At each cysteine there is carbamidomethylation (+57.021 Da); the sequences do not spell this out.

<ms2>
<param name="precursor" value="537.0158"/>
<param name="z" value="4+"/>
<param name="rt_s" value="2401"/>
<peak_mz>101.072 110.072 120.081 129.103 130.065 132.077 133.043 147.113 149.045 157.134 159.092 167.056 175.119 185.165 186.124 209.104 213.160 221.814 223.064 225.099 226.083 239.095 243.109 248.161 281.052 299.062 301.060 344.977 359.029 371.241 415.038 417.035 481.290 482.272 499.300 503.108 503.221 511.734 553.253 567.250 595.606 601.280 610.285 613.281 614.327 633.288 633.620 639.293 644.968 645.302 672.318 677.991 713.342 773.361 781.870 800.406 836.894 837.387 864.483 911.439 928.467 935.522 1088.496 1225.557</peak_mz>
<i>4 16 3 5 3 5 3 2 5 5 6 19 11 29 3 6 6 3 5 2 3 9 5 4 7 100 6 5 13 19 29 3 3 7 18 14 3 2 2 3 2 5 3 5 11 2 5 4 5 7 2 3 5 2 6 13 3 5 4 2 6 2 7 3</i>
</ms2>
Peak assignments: Imm-Q (101.072); Imm-H (110.072); Imm-C(cam) (133.043); Imm-W (159.092); y1 (175.119); a2 (185.165); y3++ (186.124); b2 (213.160); y3 (371.241); y4-H2O (481.290); y4-NH3 (482.272); y4 (499.300); y9++ (613.281); y5 (614.327); y15+++ (644.968); y15+++ 13C (645.302); y16+++ (677.991); y11++ (713.342); y12-NH3++ (773.361); y12++ (781.870); y6 (800.406); y13-H2O++ (836.894); y13-NH3++ (837.387); y7-NH3 (911.439); y7 (928.467); y8 (1088.496); y9 (1225.557)
Candidate: LVNQQHSLHCQWDQPVR
Reliability: 99%
Formula: C92H141N31O27S; Calculated monoisotopic mass: 2144.0334 Da; Precursor error: +0.3 ppm; Intensity explained: 41%; Bond coverage: 12 of 16; Protein match: Tetratricopeptide repeat protein 17 (TTC17, Q96AE7)

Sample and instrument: Sample source (organism): Homo sapiens. Conditions of this sample: material: bladder tissue; method: LC-MS/MS, Q Exactive HF. The digesting enzyme was trypsin. Frag. method: HCD.